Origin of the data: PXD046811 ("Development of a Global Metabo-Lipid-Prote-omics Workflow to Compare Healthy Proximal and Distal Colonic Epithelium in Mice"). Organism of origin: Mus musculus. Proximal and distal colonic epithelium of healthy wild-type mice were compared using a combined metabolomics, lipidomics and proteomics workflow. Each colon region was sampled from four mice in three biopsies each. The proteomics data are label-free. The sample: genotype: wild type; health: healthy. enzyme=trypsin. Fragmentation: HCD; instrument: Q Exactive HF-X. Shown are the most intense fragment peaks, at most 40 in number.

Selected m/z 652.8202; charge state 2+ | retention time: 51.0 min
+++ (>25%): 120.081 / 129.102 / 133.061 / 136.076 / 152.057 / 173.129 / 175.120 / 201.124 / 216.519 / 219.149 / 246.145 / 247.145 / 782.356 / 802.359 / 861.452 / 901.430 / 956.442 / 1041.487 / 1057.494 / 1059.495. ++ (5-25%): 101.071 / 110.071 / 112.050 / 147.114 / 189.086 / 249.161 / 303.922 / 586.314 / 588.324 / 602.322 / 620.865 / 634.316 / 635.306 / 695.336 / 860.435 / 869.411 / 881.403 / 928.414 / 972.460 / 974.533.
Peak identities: y1 (133.061); y2 (246.145); b8 (802.359); b9 (901.430); b10 (972.460); b11-18 (1041.487); b11 (1059.495)
ID: KATDAEADVASLN (0.90)
Modifications: none | Calculated monoisotopic mass: 1303.6256 Da | Share of listed intensity explained: 21% | Backbone bonds with an ion: 5 of 12 | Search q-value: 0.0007 | Neutral mass: 1303.626 Da | Peptide ends: one end was not made by the enzyme